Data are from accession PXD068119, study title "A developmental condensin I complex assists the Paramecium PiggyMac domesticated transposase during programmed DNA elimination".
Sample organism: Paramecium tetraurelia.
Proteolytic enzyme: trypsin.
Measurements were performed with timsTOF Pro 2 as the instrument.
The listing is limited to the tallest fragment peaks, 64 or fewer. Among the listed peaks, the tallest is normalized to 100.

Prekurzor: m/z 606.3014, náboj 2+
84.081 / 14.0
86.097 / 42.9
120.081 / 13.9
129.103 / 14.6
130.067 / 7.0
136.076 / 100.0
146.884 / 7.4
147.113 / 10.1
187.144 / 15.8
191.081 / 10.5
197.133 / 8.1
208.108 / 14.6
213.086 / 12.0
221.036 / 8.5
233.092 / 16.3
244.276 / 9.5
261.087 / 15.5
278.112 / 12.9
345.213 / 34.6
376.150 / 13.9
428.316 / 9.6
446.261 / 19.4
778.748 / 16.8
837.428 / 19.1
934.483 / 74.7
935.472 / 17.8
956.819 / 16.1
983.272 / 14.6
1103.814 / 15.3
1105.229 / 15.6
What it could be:
1) YNPDYITPTK, tentative, 50%
2) YNPDYLTPTK, tentative, 50%
Observed mass: 1210.588 Da
Labelled peaks, assuming the first: 84.08 (imm. K-NH3), 86.10 (imm. L/I), 129.10 (y1-H2O), 136.08 (imm. Y), 147.11 (y1), 213.09 (internal PD), 261.09 (b2-NH3), 278.11 (b2), 345.21 (y3), 376.15 (internal PDY), 446.26 (y4), 837.43 (y7), 934.48 (y8)